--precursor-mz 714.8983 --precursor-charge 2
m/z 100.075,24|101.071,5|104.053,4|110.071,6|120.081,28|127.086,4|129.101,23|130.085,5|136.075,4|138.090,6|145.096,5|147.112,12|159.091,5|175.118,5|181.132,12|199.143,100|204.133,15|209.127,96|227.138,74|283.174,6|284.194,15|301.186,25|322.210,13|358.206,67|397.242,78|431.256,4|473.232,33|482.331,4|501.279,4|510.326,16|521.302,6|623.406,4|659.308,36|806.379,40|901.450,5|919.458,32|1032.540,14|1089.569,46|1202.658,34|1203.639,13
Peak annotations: 147.112: y1 +K, 204.133: y2 +G, 301.186: y3 +P, 358.206: y4 +G, 473.232: y5 +D, 659.308: y6 +W, 806.379: y7 +F, 919.458: y8 +L, 1032.540: y9 +L, 1089.569: y10 +G, 1202.658: y11 +I, 227.138: b2 +[+26.0157]-VT, 397.242: b4 +IG, 510.326: b5 +L, 623.406: b6 +L, 129.101: y1-H2O, 130.085: y1-NH3, 283.174: y3-H2O, 901.450: y8-H2O, 209.127: b2-H2O, 322.210: b3-H2O, 199.143: a2, 482.331: a5, 284.194: internal IGL, 120.081: immonium F, 159.091: immonium W
Top hit: [+26.0157]-VTIGLLFWDGPGK [85%] / something unlisted [15%]
Bond coverage: 11 of 12; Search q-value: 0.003; Organism: Bos taurus; Neutral mass: 1427.782 Da; Stretches of unproven order: V1-T2

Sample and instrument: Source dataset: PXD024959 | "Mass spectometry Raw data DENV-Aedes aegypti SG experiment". The study's record names Aedes aegypti and Dengue virus. Enzyme: trypsin.